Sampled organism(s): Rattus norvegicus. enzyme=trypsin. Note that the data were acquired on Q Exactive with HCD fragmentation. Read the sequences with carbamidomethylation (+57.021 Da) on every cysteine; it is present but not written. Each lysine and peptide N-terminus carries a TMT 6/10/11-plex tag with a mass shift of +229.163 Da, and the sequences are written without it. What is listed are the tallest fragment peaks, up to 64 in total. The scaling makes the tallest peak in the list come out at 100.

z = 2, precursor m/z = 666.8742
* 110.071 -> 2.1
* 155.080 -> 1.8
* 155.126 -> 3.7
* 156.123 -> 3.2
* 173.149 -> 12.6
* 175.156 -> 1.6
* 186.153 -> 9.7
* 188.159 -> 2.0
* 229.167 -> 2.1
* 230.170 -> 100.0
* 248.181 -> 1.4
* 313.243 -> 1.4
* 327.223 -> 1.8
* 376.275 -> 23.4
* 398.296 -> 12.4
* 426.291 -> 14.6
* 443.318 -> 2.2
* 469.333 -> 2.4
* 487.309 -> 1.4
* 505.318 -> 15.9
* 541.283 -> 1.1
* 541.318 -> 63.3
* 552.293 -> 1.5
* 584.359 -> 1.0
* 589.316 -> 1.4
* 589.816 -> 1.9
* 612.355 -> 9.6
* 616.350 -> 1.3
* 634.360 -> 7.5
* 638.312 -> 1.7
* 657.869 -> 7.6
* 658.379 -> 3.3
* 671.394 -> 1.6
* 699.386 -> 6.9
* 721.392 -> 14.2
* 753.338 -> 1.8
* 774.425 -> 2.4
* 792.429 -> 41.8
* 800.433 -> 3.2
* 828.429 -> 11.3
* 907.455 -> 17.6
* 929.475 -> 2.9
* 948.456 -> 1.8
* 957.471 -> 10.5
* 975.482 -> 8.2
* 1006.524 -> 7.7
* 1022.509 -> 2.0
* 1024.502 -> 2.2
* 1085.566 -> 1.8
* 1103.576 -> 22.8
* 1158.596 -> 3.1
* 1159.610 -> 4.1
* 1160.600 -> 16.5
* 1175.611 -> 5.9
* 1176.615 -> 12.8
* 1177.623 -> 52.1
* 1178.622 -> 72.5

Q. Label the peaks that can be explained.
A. {"376.275": "y1", "505.318": "y2", "634.360": "y3", "721.392": "y4", "792.429": "y5", "907.455": "y6", "1006.524": "y7", "327.223": "b1", "426.291": "b2", "541.318": "b3", "612.355": "b4", "699.386": "b5", "828.429": "b6", "957.471": "b7", "487.309": "y2-H2O", "616.350": "y3-H2O", "774.425": "y5-H2O", "398.296": "a2", "584.359": "a4", "671.394": "a5", "800.433": "a6", "929.475": "a7", "657.869": "precursor-H2O^2", "230.170": "intact tag"}

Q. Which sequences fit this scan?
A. {"PVDASEEK": 0.99}

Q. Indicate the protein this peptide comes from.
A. threonine--tRNA ligase (Tars1, A0A0G2K9V6), residues 18 to 25.

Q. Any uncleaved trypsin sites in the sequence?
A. Missed sites: 0.